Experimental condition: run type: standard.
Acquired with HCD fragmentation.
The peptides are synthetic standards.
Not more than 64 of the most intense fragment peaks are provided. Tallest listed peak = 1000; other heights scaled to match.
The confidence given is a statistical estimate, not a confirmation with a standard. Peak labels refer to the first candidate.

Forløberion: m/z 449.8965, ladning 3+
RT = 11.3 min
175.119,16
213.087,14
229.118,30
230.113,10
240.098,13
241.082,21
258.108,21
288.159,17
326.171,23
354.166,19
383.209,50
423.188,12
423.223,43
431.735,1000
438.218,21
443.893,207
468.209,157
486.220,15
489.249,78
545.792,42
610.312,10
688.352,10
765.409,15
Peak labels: 175.119 = y1, 765.409 = y6, 383.209 = y6++, 431.735 = y7++, 489.249 = y8++, 545.792 = y9++, 610.312 = y10++, 258.108 = b2, 486.220 = b4, 326.171 = y5-NH3++, 423.223 = y7-NH3++, 240.098 = b2-H2O, 241.082 = b2-NH3, 354.166 = b3-NH3, 468.209 = b4-H2O, 230.113 = a2, 443.893 = p-H2O+++, 213.087 = int DP, 229.118 = int ID, 688.352 = int PPNHNK
Proposed peptides:
  QEIDPPNHNKR (0.99)
Modifications: none | Formula: C56H90N20O19 | Precursor error: -1.1 ppm | Intensity explained: 97%